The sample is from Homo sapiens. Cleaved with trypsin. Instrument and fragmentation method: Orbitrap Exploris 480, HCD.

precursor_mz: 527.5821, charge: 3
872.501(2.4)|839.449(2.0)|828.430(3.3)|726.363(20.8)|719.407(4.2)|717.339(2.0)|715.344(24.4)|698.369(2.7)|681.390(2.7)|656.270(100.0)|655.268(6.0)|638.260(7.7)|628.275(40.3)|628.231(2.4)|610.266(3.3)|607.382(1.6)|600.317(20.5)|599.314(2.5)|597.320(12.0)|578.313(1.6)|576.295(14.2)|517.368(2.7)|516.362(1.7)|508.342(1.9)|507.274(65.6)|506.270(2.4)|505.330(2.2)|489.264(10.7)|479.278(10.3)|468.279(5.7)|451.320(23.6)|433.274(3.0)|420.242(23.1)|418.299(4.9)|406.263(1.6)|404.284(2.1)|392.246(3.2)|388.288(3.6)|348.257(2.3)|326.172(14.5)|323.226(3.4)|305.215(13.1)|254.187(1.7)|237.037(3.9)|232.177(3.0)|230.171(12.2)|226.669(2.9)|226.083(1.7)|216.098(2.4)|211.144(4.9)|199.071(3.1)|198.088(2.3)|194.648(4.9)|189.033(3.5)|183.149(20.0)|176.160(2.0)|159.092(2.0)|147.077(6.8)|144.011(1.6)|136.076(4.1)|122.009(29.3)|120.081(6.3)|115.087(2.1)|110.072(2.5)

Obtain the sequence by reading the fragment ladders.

The neutral mass is 1579.724 Da for the 3+ precursor at m/z 527.5821.

Reading from the C-terminal end, the y series starts at water plus a proton (19.018):
y1 451.320: +432.302 = K(+304.21)
y2 600.317: +148.997 = C(+45.99)
y3 715.344: +115.027 = D
y4 828.430: +113.086 = L/I
From the final y ion to the full peptide (MH+): 752.30 = an open gap

Stepping through the b ions from the N-terminus, beginning from a proton (1.007):
b1 420.242: +419.235 = D with the terminal +304.21
b2 507.274: +87.032 = S
b3 656.270: +148.996 = C(+45.99)

Across the two ladders, b 656.270 to the complement of y 828.430: 97.04 = P

The matched peptide reads [TMTpro]-DSC[Methylthio]PLDC[Methylthio]K[TMTpro] and has a calculated mass of 1579.736 Da. The masses do not tell L from I, so that choice is not read from the ladders.

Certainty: very strong
Assignments: 183.149 PL-CO internal, 211.144 PL internal, 237.037 SC[Methylthio] internal, 305.215 cleaved tag, 326.172 PLD internal, 392.246 a1, 420.242 b1, 451.320 y1, 479.278 a2, 489.264 b2-H2O, 507.274 b2, 600.317 y2, 628.275 a3, 638.260 b3-H2O, 656.270 b3, 715.344 y3, 828.430 y4